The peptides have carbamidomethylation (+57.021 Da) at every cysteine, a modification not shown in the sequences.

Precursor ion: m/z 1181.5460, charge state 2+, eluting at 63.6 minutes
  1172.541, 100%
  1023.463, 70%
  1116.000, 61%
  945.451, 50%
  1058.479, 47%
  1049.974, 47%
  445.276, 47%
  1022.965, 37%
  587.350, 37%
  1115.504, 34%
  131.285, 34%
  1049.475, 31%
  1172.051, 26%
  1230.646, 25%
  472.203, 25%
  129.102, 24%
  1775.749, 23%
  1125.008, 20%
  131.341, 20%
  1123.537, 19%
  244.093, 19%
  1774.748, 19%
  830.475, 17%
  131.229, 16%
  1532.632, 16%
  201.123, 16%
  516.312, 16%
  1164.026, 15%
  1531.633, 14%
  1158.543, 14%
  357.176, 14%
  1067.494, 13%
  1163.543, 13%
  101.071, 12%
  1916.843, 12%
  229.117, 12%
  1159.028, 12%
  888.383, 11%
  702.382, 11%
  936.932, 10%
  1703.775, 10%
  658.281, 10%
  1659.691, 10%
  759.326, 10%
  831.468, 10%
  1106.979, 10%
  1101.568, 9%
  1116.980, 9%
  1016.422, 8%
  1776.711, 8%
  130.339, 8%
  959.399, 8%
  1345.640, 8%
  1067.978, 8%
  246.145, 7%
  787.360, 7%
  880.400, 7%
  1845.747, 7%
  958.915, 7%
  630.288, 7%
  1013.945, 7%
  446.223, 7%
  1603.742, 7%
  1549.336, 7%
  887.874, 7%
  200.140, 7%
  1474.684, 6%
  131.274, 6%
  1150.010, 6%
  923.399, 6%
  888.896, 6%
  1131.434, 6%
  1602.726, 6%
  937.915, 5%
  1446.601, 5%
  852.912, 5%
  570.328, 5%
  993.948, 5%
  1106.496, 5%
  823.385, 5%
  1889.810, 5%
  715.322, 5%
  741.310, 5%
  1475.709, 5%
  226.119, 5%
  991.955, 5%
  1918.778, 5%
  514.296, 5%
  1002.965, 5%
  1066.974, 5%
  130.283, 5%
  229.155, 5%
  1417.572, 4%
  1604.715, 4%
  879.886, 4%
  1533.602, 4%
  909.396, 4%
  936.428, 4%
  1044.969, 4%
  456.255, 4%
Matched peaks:
101.071,imm(Q)
200.140,internal AK
201.123,a2+
229.117,b2+
244.093,internal QD
246.145,y2+
357.176,b3+
445.276,y4+
472.203,b4+
516.312,y5+
570.328,y6-NH3+
587.350,y6+
630.288,a5+
658.281,b5+
702.382,y7+
741.310,b6-H2O+
759.326,b6+
830.475,y8+
887.874,b14++
888.383,b14++ isotope
923.399,b15++
936.932,y16-NH3++
945.451,y16++
958.915,b16++
993.948,y17-H2O++
1002.965,y17++
1013.945,b17-H2O++
1016.422,b8+
1022.965,b17++
1023.463,b17++ isotope
1049.475,b18-H2O++
1049.974,b18-NH3++
1058.479,b18++
1106.496,b19-H2O++
1106.979,b19-NH3++
1115.504,b19++
1116.000,b19++ isotope
1123.537,y19++
1172.051,prec-H2O++
1172.541,prec-NH3++
1230.646,y11+
1531.633,b12+
1532.632,b12+ isotope
1774.748,b14+
1775.749,b14+ isotope
1916.843,b16+
Potential peptides: {"DLQDWTQEDERDKDAAKANL with an M+1 precursor": "fairly confident"}
Mods: none
Formula: C98H153N29O39
Theoretical neutral mass: 2360.0880 Da
Share of listed intensity explained: 69%
Bonds covered: 16 of 19
Source protein: Succinate--CoA ligase [ADP-forming] subunit beta, mitochondrial (SUCLA2, Q9P2R7)
Species: Homo sapiens
Residues the ladder does not order: Q7-E8, E10-D12

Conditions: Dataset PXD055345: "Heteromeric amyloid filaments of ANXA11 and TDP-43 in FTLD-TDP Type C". The material is from Homo sapiens. Experimental condition: material: prefrontal cortex, sarkosyl-insoluble filament extract; clinical group: FTLD-TDP type C; extract: sarkosyl-insoluble, chymotrypsin digest; fraction: 1. Digestion was done with chymotrypsin. Precursors were fragmented using HCD; instrument: Q Exactive Plus.